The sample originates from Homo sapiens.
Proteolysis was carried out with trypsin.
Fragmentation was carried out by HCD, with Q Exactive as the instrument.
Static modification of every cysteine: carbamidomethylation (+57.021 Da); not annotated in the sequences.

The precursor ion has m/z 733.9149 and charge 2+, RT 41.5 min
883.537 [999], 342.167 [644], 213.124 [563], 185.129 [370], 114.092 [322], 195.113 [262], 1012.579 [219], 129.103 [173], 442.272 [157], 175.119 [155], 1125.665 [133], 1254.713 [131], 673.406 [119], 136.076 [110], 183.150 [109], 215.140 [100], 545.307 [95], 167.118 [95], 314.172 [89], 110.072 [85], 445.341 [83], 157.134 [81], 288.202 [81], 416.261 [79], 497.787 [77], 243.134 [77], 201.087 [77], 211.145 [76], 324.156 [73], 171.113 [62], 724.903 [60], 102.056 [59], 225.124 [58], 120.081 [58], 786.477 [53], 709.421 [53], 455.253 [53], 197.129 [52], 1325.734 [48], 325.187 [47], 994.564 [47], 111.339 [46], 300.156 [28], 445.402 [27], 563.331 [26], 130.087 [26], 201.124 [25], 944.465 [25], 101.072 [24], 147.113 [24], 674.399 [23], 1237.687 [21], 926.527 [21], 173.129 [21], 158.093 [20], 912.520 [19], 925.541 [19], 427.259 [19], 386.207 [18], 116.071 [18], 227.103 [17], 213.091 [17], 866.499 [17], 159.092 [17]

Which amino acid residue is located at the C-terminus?
Residue: arginine (R).

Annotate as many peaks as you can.
* 175.12 = y1 +R
* 288.20 = y2 +L
* 416.26 = y3 +Q
* 545.31 = y4 +E
* 673.41 = y5 +K
* 786.48 = y6 +L
* 883.54 = y7 +P
* 442.27 = y7 2+
* 1012.58 = y8 +E
* 1125.67 = y9 +L
* 563.33 = y9 2+
* 1254.71 = y10 +E
* 1325.73 = y11 +A
* 213.12 = b2 +[Acetyl]-VA
* 342.17 = b3 +E
* 455.25 = b4 +L
* 158.09 = y1-NH3
* 866.50 = y7-NH3
* 994.56 = y8-H2O
* 497.79 = y8-H2O 2+
* 1237.69 = y10-NH3
* 195.11 = b2-H2O
* 324.16 = b3-H2O
* 114.09 = a1
* 185.13 = a2
* 314.17 = a3
* 427.26 = a4
* 724.90 = parent-H2O 2+
* 183.15 = PL-CO internal
* 201.09 = AE internal
* 211.15 = PL internal
* 215.14 = EL-CO internal
* 225.12 = EL-H2O internal
* 227.10 = EP internal
* 243.13 = EL internal
* 386.21 = KEQ internal
* 709.42 = PLKEQL internal
* 101.07 = Q immonium
* 102.06 = E immonium

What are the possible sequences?
[Acetyl]-VAELEPLKEQLR 0.85